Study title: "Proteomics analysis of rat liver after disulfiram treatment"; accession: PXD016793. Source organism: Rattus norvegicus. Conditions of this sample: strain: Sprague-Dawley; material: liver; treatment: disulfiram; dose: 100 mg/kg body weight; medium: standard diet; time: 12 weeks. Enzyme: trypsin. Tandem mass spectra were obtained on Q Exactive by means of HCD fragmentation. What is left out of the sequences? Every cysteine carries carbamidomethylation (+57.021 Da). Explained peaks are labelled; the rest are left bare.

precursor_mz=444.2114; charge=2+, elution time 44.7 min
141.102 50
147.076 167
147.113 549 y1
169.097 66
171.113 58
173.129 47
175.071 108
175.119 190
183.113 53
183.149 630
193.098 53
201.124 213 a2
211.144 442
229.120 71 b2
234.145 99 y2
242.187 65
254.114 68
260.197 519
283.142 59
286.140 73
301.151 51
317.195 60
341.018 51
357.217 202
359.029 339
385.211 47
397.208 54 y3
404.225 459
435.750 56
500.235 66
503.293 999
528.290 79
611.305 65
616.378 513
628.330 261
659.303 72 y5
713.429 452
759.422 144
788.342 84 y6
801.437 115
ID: VEDFYSK (0.90)
Formula: C41H58N8O14
Theoretical neutral mass: 886.4072 Da
Explained intensity: 15%
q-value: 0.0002
Measured neutral mass: 886.408 Da